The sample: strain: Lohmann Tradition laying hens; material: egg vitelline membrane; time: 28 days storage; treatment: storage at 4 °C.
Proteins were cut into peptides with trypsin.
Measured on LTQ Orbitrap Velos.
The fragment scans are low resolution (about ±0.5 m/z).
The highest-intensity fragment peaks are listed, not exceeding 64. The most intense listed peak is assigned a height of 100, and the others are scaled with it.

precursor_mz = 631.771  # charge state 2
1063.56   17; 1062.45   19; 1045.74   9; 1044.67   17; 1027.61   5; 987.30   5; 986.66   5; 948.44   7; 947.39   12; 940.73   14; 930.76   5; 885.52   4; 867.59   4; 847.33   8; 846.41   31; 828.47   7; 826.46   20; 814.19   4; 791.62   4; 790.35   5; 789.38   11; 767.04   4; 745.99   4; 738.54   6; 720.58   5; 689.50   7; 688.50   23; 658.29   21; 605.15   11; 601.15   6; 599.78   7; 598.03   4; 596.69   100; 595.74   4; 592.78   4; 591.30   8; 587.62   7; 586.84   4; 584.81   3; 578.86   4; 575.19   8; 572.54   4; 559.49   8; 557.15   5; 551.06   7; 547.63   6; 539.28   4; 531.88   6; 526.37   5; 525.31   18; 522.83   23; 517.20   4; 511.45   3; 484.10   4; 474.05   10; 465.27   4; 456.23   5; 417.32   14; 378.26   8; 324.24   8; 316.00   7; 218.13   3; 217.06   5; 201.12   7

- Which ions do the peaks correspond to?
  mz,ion
378.26,y3 +C[Carbamidomethyl]AK
525.31,y4 +F
688.50,y5 +Y
789.38,y6 +T
846.41,y7 +G
947.39,y8 +T
1062.45,y9 +D
596.69,y10++ +E
316.00,b3 +AED
417.32,b4 +T
575.19,b6 +GT
885.52,b8 +YF
828.47,y7-H2O
522.83,y9-H2O++
456.23,b5-H2O
557.15,b6-H2O
474.05,b5 or y8++
526.37,y4 iso1
689.50,y5 iso1
790.35,y6 iso1
847.33,y7 iso1
948.44,y8 iso1

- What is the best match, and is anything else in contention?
  1. AEDTGTYFC[Carbamidomethyl]AK, 0.99

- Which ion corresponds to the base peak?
  At m/z 596.69 the ion is y10++, which denotes the last 10 residues (EDTGTYFCAK), charge 2+.

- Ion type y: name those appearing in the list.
  y3, y4, y5, y6, y7, y8, y9 and y10.

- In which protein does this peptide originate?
  Ig-like domain-containing protein (A0A8V0XL71), residues 90 to 100.

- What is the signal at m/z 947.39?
  m/z 947.39 is labelled y8, which refers to the last 8 residues (TGTYFCAK), charge 1+.